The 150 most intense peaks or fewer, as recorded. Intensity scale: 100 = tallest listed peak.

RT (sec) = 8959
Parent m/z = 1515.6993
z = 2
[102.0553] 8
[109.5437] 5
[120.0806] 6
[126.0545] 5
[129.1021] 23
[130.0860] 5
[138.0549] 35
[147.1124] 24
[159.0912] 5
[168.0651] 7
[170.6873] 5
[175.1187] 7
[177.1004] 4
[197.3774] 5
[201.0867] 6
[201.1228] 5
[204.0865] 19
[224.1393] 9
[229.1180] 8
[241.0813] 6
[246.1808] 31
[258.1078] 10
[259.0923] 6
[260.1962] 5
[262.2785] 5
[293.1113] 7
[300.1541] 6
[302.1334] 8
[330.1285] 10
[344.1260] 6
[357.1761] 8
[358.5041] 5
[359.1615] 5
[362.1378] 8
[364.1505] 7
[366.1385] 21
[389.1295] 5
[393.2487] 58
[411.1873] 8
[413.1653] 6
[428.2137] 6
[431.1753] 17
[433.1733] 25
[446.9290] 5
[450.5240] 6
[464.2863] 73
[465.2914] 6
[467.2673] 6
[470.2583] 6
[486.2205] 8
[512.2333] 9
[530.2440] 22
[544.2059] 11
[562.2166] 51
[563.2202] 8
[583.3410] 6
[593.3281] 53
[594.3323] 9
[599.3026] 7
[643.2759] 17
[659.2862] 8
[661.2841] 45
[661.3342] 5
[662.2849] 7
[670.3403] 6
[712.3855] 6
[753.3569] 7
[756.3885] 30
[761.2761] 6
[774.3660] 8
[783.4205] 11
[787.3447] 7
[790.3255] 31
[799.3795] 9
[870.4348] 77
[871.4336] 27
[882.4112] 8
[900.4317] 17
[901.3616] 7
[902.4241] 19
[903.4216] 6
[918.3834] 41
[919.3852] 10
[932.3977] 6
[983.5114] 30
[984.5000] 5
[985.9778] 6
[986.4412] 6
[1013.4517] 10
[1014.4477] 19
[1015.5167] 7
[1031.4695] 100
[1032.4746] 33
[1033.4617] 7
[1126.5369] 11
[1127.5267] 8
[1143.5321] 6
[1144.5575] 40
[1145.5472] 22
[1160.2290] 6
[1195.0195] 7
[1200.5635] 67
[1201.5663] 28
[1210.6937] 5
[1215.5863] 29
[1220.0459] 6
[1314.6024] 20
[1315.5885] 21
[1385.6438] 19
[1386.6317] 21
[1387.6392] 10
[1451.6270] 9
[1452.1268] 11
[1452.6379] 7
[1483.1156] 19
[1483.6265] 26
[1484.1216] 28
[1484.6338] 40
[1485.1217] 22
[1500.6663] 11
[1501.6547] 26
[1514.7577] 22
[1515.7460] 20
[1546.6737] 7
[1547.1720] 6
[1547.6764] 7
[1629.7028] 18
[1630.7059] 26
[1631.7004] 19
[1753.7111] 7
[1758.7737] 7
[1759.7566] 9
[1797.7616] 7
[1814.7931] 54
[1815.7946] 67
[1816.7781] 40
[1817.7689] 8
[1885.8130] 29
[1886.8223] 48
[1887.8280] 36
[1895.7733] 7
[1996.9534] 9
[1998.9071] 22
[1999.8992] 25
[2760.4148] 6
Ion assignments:
102.0553: imm. E
120.0806: imm. F
129.1021: y1-H2O
130.0860: y1-NH3
147.1124: y1
201.0867: internal EA
201.1228: internal EV-CO
229.1180: internal EV
246.1808: y2
258.1078: internal EQ
293.1113: internal YE
300.1541: internal AEV
302.1334: internal TEA
330.1285: internal EAE
344.1260: b3-H2O
357.1761: internal VEQ
362.1378: b3
364.1505: internal YEA
393.2487: y3
431.1753: internal TEAE
433.1733: b4
464.2863: y4
465.2914: y4 M+1
470.2583: internal VEQL
486.2205: internal EVEQ
544.2059: b5-H2O
562.2166: b5
563.2202: b5 M+1
593.3281: y5
594.3323: y5 M+1
643.2759: b6-H2O
661.2841: b6
662.2849: b6 M+1
756.3885: y6
790.3255: b7
870.4348: y7
871.4336: y7 M+1
901.3616: b8-NH3
918.3834: b8
919.3852: b8 M+1
983.5114: y8
1013.4517: b9-H2O
1014.4477: b9-NH3
1031.4695: b9
1032.4746: b9 M+1
1126.5369: b10-H2O
1143.5321: y9
1144.5575: b10
1200.5635: y10
1201.5663: y10 M+1
1215.5863: b11
1314.6024: y11
1385.6438: y12
1500.6663: y13
1629.7028: y14
1630.7059: y14 M+1
1631.7004: y14 M+2
1797.7616: y16-NH3
1814.7931: y16
1815.7946: y16 M+1
1885.8130: y17
1886.8223: b18
1887.8280: b18 M+1
1998.9071: y18
1999.8992: y18 M+1
Possible identities:
- MTEAEVEQLLAGQEDANGC(+57.02)INYEAFVK at M+1 [0.80]
- MTEAEVEQLLAGQEDAN(+0.98)GC(+57.02)INYEAFVK [0.10]
Taxon: Homo sapiens
Observed mass: 3029.384 Da (M+1 peak)

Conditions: Material from Homo sapiens was analysed. Sample details: method: strong cation exchange fractionation; extract: strong cation exchange peptide fraction; fraction: SCX fraction 4. The digest was prepared with trypsin. Precursor fragmentation: HCD.